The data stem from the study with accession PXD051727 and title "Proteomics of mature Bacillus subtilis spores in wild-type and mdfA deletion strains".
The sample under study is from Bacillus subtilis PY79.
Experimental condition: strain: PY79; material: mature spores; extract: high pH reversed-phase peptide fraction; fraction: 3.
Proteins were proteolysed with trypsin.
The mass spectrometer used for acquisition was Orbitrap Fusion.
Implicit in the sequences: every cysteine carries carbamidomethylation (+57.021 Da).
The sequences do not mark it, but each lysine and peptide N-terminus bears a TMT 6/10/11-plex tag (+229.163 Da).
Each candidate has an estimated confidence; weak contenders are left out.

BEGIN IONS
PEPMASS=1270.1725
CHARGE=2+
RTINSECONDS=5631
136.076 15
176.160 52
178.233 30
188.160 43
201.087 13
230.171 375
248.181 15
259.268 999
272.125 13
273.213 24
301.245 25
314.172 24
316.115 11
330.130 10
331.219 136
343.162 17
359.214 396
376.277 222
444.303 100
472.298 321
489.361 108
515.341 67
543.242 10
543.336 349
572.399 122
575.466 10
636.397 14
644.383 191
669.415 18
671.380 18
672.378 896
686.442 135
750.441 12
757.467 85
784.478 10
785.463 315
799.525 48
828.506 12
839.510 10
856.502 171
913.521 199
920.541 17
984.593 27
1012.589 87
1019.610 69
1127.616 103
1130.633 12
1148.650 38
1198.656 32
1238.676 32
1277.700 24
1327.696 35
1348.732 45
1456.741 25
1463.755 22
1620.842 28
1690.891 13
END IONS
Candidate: ELAEIAGVDAEEYGLNM[Oxidation]LK
Posterior probability: 99%
Modified residues: oxidation on M17 | Molecular formula: C106[13C]8H185N23[15N]2O37S | Precursor error: +0.5 ppm | Organism: Bacillus subtilis | Stretches of unproven order: G14-L15
Fragment matches:
672.378 b4
359.214 b1
230.171 intact tag
543.336 b3
472.298 b2
785.463 b5
376.277 y1
913.521 b7
644.383 a4
856.502 b6
331.219 a1
686.442 y4-CH4SO
572.399 y3-CH4SO
489.361 y2
1127.616 b9
444.303 a2
1012.589 b8
757.467 a5
1019.610 y7-CH4SO
515.341 a3
799.525 y5-CH4SO
1348.732 y10-CH4SO
1148.650 y8-CH4SO
1327.696 b11
1198.656 b10
984.593 a8
1456.741 b12
314.172 internal LAE
1277.700 y9-CH4SO
1463.755 y11-CH4SO
920.541 y6
343.162 internal AGVD
136.076 Y immonium
636.397 y3
201.087 internal AE
272.125 internal GVD
1690.891 y14-CH4SO
750.441 y4
828.506 a6
316.115 internal DAE
330.130 internal AEE